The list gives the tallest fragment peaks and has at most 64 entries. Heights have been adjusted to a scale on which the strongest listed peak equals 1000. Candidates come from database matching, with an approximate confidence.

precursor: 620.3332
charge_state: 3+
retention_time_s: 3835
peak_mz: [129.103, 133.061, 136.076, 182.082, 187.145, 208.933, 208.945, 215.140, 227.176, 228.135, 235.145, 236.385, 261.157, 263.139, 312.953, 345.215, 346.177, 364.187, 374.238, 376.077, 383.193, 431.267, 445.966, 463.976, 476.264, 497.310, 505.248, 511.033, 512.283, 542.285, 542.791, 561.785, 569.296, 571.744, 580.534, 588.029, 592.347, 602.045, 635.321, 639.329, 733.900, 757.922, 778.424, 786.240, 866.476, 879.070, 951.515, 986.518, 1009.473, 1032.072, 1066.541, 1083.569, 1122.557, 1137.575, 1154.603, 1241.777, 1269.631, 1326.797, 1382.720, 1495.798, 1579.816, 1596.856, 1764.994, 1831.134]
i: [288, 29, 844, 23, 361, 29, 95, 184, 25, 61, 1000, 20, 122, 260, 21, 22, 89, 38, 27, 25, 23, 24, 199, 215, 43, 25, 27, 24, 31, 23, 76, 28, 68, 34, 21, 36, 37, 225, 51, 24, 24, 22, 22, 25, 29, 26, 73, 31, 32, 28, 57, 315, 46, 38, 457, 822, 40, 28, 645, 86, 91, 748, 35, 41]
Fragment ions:
133.061  y1
136.076  imm. Y
187.145  int. TI-CO
215.140  int. TI
227.176  int. II
235.145  a2
261.157  y2
263.139  b2
346.177  b3-H2O
364.187  b3
374.238  y3
542.285  y9++
569.296  y10-NH3++
635.321  y11++
986.518  y8
1066.541  y9-NH3
1083.569  y9
1137.575  y10-NH3
1154.603  y10
1269.631  y11
1382.720  y12
1495.798  y13
1579.816  y14-NH3
1596.856  y14
What it could be:
* YVTIIDAPGHRDFIKN 99%
Mods: none; Calculated mass: 1857.9737 Da; Mass error: +2.2 ppm; Bonds covered: 10 of 15; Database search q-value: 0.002; Residues the ladder does not order: Y1-V2, G9-F13

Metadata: The origin of the sample is Homo sapiens. Experimental condition: material: lung tumor tissue; clinical group: non-small cell lung carcinoma; extract: MHC class I immunoprecipitation (W6/32), eluted peptides. Peptides analyzed as is, no protease digest. Acquisition instrument: orbitrap.